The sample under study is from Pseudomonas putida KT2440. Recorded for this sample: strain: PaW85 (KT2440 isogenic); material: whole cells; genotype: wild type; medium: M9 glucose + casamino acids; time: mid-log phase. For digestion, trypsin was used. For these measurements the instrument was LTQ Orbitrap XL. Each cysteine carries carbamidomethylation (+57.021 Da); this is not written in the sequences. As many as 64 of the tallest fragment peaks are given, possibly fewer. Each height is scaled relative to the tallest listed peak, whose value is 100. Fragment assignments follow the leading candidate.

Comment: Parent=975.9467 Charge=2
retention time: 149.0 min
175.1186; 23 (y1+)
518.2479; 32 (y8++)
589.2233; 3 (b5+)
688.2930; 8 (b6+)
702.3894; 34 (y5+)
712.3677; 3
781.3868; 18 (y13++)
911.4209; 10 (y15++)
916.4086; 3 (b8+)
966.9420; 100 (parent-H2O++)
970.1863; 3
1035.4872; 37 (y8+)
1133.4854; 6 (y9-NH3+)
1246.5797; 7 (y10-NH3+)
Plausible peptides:
  EMEAQVLDSMDLERER, 90%
Modifications: none | Chemical formula: C78H131N23O31S2 | Mass error: -1.8 ppm | Protein: Elongation factor 4 (lepA, Q88MY7) | Taxon: Pseudomonas putida | Neutral mass: 1949.879 Da | Order taken from the database: M2-E3, A4-Q5, L7-D8, S9-D11, L12-E15